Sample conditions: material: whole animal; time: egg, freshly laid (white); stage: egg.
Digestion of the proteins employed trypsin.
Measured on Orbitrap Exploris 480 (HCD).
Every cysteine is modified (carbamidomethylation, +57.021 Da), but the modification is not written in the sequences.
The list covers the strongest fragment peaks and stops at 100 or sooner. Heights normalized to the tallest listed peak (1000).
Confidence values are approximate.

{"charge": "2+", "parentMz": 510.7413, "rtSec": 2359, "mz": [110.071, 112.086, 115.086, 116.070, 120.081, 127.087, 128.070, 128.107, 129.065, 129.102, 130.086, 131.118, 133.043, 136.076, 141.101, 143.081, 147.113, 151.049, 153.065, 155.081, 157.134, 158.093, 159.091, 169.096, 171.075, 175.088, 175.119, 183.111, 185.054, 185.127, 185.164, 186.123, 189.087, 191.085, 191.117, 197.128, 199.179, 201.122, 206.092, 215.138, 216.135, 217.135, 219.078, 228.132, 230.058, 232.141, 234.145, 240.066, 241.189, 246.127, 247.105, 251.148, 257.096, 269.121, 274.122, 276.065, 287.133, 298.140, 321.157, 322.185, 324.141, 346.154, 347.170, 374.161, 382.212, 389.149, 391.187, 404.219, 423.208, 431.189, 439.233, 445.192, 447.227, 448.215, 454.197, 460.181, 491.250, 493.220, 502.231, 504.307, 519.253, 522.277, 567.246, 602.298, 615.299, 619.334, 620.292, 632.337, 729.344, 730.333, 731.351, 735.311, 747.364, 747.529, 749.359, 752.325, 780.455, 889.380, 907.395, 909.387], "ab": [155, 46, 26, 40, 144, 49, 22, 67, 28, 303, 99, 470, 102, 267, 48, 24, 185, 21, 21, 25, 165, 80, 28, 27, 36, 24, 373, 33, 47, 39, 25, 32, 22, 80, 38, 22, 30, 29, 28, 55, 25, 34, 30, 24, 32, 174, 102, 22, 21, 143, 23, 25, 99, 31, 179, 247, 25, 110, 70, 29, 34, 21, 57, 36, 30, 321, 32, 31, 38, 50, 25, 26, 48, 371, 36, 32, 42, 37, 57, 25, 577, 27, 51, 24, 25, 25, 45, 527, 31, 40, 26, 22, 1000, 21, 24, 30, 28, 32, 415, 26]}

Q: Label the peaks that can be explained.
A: 175.119 (y1+), 448.215 (y4+), 519.253 (y5+), 632.337 (y6+), 747.364 (y7+), 907.395 (y8+), 454.197 (y8++), 274.122 (b2+), 389.149 (b3+), 502.231 (b4+), 158.093 (y1-NH3+), 287.133 (y2-NH3+), 431.189 (y4-NH3+), 730.333 (y7-NH3+), 889.380 (y8-H2O+), 445.192 (y8-H2O++), 246.127 (a2+), 129.065 (int AG), 157.134 (int LA-CO), 185.127 (int LA), 276.065 (int CD), 112.086 (immonium R-NH3), 133.043 (immonium C(cam))

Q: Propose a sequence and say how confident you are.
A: LCDLAGSER (prob. 99%)